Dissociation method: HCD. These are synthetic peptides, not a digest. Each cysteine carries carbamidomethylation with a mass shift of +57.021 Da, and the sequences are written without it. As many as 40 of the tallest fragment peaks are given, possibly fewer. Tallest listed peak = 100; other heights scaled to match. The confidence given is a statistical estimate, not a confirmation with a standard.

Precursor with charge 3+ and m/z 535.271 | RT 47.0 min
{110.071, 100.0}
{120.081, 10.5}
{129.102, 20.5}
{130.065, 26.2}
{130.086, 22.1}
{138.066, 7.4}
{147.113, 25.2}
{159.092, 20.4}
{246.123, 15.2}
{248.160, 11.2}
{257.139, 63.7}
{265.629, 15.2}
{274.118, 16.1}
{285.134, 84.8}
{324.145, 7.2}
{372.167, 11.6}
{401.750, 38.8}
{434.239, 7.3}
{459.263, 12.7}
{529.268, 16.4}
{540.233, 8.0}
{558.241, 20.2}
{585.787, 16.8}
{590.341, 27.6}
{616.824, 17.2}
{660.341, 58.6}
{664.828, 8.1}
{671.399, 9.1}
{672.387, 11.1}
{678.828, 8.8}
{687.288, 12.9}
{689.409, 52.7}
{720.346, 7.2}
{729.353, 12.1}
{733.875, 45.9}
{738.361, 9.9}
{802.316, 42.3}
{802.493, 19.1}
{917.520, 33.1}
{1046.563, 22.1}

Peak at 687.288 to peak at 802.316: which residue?
Measured gap 115.028 versus residue mass 115.027: a match to aspartate (D).

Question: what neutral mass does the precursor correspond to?
The expression (m/z − 1.00728) × 3 evaluates to 1602.791 Da.

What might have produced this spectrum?
HFSWEDIVRWTK (0.99)

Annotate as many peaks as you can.
ion	m/z
y1	147.113
y2	248.160
y3	434.239
y4	590.341
y5	689.409
y6	802.493
y6^2	401.750
y7	917.520
y7^2	459.263
y8	1046.563
y9^2	616.824
y10^2	660.341
y11^2	733.875
b2	285.134
b3	372.167
b4	558.241
b5	687.288
b6	802.316
b9^2	585.787
b10^2	678.828
b11^2	729.353
y1-H2O	129.102
y1-NH3	130.086
y5-H2O	671.399
y5-NH3	672.387
b4-H2O	540.233
b11-H2O^2	720.346
a2	257.139
prec-H2O^3	529.268
internal SW-CO	246.123
internal SW	274.118
immonium H	110.071
immonium F	120.081
immonium W	159.092